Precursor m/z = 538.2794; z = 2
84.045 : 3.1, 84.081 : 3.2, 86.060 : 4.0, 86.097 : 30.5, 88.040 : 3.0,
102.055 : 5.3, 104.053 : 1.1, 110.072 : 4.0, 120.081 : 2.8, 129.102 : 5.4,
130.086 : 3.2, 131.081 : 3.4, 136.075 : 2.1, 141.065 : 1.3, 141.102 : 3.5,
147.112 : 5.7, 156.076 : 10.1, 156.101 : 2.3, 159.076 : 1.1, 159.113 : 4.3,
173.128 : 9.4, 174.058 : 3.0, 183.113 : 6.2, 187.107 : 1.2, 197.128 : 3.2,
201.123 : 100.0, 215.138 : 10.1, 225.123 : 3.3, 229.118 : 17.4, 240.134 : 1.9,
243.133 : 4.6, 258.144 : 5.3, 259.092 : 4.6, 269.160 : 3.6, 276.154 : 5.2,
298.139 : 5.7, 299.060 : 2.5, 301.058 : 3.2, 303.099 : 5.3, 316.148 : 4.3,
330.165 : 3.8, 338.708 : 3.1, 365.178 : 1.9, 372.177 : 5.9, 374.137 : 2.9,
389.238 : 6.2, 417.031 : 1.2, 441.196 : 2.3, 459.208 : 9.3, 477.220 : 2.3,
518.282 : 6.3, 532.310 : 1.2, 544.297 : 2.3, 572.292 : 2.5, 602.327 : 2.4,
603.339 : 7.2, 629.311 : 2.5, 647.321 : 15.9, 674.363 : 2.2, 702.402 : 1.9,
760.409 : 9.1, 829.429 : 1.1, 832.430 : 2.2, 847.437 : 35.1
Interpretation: VELSEEELK (80%); or (+42.01)-MEAVATAAAAK (15%)
Precursor neutral mass: 1074.544 Da
Matched peaks for the leading candidate: imm E-H2O = 84.045 | imm K-NH3 = 84.081 | imm L/I = 86.097 | imm E = 102.055 | y1-H2O = 129.102 | y1-NH3 = 130.086 | y1 = 147.112 | a2 = 201.123 | int. EL-CO = 215.138 | int. EL-H2O = 225.123 | b2 = 229.118 | int. EL = 243.133 | int. EE = 259.092 | int. ELS = 330.165 | int. EEL = 372.177 | y3 = 389.238 | int. ELSE = 459.208 | y4 = 518.282 | y5-H2O = 629.311 | y5 = 647.321 | y7-H2O = 829.429 | y7 = 847.437

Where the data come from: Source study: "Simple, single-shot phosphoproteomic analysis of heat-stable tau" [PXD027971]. Species listed for the study: Macaca mulatta and Rattus norvegicus. The sample: material: dorsolateral prefrontal cortex; time: 19.5 years of age; age group: aged, low tau phosphorylation; extract: heat-stable fraction, total lysate (unenriched). Proteins were digested with trypsin. Spectra from Q Exactive.